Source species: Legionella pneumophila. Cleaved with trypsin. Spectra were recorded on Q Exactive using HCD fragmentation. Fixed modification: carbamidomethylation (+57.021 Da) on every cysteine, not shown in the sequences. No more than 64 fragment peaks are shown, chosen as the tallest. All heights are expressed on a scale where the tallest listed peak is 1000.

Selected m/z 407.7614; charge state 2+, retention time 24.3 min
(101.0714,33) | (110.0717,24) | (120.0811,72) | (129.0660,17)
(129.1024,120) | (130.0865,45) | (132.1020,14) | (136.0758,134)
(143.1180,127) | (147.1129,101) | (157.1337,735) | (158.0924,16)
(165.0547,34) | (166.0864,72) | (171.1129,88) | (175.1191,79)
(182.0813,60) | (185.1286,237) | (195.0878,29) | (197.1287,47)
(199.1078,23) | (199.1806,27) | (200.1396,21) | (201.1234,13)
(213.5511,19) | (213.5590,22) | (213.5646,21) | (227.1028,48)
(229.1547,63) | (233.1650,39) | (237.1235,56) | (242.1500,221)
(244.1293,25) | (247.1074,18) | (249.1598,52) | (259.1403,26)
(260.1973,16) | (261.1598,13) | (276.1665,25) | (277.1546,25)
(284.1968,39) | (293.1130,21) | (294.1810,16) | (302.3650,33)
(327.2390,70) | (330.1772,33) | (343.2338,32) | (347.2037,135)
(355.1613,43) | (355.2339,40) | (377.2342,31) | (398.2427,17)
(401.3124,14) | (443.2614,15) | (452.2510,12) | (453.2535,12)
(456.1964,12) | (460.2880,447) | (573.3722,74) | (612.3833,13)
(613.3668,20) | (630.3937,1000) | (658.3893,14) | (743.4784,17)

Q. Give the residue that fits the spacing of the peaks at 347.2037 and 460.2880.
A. The two peaks differ by 113.0843; this matches leucine or isoleucine (L/I), residue mass 113.0841.

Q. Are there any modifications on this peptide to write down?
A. No reportable modification.

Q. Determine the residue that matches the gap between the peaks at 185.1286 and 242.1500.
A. Between the peaks lies a gap of 57.0214, matching glycine (G), for which the residue mass is 57.0215.

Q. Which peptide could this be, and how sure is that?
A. ALGIIATR
Certainty: 0.99
Next best: nothing close

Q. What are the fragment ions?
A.
  143.1180 LG-CO internal
  157.1337 a2
  158.0924 y1-NH3
  171.1129 LG internal
  175.1191 y1
  185.1286 b2
  242.1500 b3
  259.1403 y2-NH3
  276.1665 y2
  284.1968 LGI internal
  327.2390 a4
  330.1772 y3-NH3
  347.2037 y3
  355.2339 b4
  443.2614 y4-NH3
  460.2880 y4
  573.3722 y5
  612.3833 y6-H2O
  613.3668 y6-NH3
  630.3937 y6
  743.4784 y7

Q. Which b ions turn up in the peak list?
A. b2, b3 and b4.

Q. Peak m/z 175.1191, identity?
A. At m/z 175.1191 the ion is y1, which denotes the last residue (R), charge 1+.